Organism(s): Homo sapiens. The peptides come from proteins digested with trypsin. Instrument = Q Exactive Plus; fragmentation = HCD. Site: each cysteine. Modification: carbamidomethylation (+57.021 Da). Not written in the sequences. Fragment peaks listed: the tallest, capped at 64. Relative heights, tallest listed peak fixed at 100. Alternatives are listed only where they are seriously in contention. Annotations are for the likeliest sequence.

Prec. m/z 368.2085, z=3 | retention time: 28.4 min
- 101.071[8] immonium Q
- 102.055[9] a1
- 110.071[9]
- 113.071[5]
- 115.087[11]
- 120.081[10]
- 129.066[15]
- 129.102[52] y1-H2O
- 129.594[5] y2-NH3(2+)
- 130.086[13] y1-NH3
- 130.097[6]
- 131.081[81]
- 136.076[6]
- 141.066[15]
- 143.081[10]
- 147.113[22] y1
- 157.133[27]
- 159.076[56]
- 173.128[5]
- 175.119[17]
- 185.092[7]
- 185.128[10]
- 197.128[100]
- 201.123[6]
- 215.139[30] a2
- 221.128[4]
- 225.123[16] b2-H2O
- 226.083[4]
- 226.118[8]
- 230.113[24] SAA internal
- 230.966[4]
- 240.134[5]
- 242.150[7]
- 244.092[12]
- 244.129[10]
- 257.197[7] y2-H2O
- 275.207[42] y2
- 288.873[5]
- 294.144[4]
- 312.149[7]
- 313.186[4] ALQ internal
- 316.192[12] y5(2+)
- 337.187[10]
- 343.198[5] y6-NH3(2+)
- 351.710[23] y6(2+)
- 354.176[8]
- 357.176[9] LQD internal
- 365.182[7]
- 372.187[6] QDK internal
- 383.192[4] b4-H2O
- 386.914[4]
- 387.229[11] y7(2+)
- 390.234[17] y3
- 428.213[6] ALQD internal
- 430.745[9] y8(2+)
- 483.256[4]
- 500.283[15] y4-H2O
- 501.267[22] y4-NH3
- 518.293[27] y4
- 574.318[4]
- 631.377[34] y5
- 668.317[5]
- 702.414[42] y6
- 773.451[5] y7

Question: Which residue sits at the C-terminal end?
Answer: Lysine, K.

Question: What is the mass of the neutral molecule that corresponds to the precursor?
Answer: Mass (neutral) 1101.604 Da, computed as (m/z − 1.00728) × 3.

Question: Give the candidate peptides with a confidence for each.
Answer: ELSAALQDKK (prob. 0.99)

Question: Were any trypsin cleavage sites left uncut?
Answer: The sequence shows 1: after K9.

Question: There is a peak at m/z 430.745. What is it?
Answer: m/z: 430.745 | Ion: y8(2+) | Description: the last 8 residues (SAALQDKK), charge 2+